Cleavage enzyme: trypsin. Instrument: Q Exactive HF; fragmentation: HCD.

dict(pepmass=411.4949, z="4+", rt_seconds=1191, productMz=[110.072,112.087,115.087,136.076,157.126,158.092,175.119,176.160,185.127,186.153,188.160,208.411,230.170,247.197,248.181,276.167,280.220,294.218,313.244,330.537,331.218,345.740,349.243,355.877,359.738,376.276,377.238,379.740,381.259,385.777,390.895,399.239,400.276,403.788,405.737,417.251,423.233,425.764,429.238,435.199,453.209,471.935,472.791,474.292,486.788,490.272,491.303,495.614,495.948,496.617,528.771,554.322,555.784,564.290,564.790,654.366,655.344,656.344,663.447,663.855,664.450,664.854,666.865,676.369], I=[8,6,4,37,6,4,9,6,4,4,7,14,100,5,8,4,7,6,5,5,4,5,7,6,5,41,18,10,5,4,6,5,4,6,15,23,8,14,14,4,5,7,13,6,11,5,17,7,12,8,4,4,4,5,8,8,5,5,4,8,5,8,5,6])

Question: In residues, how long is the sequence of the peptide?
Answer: Residue count: 7.

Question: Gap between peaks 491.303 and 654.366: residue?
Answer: A gap of 163.063 fits tyrosine (Y), residue mass 163.063.

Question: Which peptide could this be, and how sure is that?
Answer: (tmt)-K(tmt)MDRYDK(tmt)
Confidence in the match: 99%
Not ruled out: none in contention

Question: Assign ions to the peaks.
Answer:
y1: 376.276
y2: 491.303
y3: 654.366
y4^2: 405.737
y6^2: 528.771
b1^2: 294.218
b2^2: 359.738
b3^2: 417.251
b4^3: 330.537
b6^3: 423.233
b4-NH3^2: 486.788
internal DRY: 435.199
imm(R-NH3): 112.087
imm(Y): 136.076
tag ion: 230.170